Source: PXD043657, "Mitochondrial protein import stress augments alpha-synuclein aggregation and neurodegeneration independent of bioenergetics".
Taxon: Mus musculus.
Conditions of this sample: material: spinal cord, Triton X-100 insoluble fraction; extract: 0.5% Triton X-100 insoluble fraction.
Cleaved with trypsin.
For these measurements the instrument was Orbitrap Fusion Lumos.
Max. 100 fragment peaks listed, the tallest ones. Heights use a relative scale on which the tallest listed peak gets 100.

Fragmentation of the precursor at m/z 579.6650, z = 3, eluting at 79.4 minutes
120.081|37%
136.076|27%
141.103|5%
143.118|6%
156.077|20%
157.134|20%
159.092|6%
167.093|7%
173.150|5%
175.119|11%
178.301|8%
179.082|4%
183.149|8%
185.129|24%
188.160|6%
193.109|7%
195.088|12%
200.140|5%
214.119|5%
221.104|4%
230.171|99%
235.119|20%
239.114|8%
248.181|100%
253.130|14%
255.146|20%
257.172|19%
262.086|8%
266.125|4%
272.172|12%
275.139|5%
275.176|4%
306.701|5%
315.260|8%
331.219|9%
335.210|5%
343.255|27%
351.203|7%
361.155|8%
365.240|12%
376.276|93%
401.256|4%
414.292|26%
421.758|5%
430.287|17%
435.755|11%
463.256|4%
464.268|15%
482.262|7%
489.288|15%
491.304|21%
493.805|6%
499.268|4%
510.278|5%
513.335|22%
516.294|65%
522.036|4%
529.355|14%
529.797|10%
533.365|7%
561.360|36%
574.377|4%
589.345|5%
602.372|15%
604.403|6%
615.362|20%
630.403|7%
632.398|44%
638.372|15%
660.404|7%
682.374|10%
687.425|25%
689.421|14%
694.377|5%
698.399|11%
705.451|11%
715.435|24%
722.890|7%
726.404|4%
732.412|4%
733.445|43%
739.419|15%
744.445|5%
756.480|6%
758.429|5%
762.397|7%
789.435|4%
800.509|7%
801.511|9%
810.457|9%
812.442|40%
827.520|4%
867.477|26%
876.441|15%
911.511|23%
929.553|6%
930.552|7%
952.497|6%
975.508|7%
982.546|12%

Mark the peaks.
230.171  whole tag
376.276  y1
632.398  b4
733.445  b5
120.081  imm. F
561.360  b3
343.255  b1
867.477  y6
414.292  b2
715.435  b5-18
491.304  y2
739.419  y4
638.372  y3
464.268  b7^2+
435.755  b6^2+
705.451  a5
810.457  y5
315.260  a1
533.365  a3
604.403  a4
266.125  int(HGA)

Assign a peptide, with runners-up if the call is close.
1. (+229.16)-LAFATHGATFDK(+229.16) (0.99)
Probably co-isolated: (+229.16)-TVVTGIEM(+15.99)FHK(+229.16), charge 3, m/z 579.33; its peaks: b2 430.287, y2 513.335, b3 529.355, b4 630.403, y3 660.404, b5 687.425, b6 800.509, b7 929.553